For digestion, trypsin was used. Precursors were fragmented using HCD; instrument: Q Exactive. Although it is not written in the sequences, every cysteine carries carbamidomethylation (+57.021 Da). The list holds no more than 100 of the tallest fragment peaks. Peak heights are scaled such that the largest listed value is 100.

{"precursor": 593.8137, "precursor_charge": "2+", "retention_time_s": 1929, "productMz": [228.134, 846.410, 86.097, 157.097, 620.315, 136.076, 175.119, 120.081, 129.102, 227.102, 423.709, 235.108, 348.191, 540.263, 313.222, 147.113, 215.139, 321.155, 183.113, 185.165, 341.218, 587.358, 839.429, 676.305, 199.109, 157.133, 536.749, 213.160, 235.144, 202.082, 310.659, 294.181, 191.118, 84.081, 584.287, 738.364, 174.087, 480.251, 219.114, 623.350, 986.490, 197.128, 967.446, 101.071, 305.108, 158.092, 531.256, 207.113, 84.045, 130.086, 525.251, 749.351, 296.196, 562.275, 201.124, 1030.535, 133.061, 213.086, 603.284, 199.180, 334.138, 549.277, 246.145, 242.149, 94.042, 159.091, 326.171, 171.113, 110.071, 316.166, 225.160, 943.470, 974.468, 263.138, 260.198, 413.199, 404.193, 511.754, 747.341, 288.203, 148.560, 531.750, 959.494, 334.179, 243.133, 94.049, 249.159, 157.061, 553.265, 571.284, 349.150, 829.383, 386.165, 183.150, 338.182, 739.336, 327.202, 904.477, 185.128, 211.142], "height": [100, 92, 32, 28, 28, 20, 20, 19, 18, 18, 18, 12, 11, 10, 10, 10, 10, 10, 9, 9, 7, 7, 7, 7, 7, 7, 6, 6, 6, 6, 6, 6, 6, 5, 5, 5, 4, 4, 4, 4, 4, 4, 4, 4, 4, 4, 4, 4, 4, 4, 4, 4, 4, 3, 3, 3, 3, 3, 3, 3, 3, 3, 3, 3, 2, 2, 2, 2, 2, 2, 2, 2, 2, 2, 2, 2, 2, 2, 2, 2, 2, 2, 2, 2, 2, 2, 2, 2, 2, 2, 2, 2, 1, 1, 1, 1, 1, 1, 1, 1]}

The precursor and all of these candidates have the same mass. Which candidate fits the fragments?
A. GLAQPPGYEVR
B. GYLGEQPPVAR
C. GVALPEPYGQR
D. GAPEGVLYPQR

Final answer: C, GVALPEPYGQR. Ion types: b and y; matched: 3 for A, 2 for B, 12 for C and 1 for D.

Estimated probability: 0.99
Peaks accounted for: 84.045 (E-H2O immonium) | 86.097 (L/I immonium) | 101.071 (Q immonium) | 129.102 (a2) | 136.076 (Y immonium) | 157.097 (b2) | 157.133 (internal AL-CO) | 158.092 (y1-NH3) | 171.113 (internal VA) | 175.119 (y1) | 183.150 (internal LP-CO) | 185.128 (internal AL) | 199.109 (internal PE-CO) | 211.142 (internal LP) | 227.102 (internal PE) | 228.134 (b3) | 310.659 (y5++) | 313.222 (a4) | 341.218 (b4) | 349.150 (internal YGQ) | 423.709 (y7++) | 480.251 (y8++) | 603.284 (y5-NH3) | 620.315 (y5) | 749.351 (y6) | 829.383 (y7-NH3) | 846.410 (y7) | 959.494 (y8) | 1030.535 (y9)